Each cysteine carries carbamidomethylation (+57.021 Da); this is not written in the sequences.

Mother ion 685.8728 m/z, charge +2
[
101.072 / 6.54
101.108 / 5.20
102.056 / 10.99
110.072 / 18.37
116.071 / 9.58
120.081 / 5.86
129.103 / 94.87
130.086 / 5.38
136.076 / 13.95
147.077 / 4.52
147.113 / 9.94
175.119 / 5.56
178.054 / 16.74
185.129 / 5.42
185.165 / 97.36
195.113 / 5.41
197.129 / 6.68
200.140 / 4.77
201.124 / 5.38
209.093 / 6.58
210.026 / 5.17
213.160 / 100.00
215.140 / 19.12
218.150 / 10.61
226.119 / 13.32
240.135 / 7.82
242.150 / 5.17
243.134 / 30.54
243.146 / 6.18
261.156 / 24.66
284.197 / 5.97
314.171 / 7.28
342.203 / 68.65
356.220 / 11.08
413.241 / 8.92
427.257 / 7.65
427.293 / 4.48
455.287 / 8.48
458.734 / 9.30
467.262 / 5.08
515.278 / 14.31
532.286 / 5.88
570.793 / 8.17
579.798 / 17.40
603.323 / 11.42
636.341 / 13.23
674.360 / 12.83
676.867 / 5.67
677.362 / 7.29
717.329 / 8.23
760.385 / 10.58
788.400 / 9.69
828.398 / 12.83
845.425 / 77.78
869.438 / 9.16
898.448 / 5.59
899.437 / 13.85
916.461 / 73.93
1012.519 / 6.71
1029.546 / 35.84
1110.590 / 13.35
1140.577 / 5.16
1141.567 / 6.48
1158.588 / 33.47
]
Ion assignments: 147.11 (y_1 +K) | 261.16 (y_2 +N) | 532.29 (y_4 +RD) | 603.32 (y_5 +A) | 674.36 (y_6 +A) | 788.40 (y_7 +N) | 845.43 (y_8 +G) | 916.46 (y_9 +A) | 458.73 (y_9^2) | 1029.55 (y_10 +L) | 515.28 (y_10^2) | 1158.59 (y_11 +E) | 579.80 (y_11^2) | 636.34 (y_12^2 +L) | 213.16 (b_2 +VL) | 342.20 (b_3 +E) | 455.29 (b_4 +L) | 1110.59 (b_11) | 129.10 (y_1-H2O) | 130.09 (y_1-NH3) | 243.15 (y_2-H2O) | 828.40 (y_8-NH3) | 898.45 (y_9-H2O) | 899.44 (y_9-NH3) | 1012.52 (y_10-NH3) | 1140.58 (y_11-H2O) | 1141.57 (y_11-NH3) | 570.79 (y_11-H2O^2) | 185.17 (a_2) | 427.29 (a_4) | 676.87 (precursor-H2O^2) | 677.36 (precursor-NH3^2) | 185.13 (int. LA) | 215.14 (int. LE-CO) | 242.15 (int. LAG) | 243.13 (int. LE) | 314.17 (int. ELA) | 356.22 (int. LEL) | 427.26 (int. LELA) | 101.11 (Imm-K) | 102.06 (Imm-E)
Leading candidate: VLELAGNAARDNK
Estimated confidence: 99%
Mods: none
Molecular formula: C57H99N19O20
Mass error: -0.2 ppm
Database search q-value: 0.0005
Observed mass: 1369.731 Da
Cleavage: one end was not made by the enzyme
Order not shown by the fragments: R10-D11

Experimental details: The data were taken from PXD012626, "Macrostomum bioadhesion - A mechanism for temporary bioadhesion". Derived from Macrostomum lignano. Sample details: strain: DV1; material: tail tissue; extract: deglycosylated. Digestion: Lys-N. Fragment spectra were generated by HCD and measured on Q Exactive.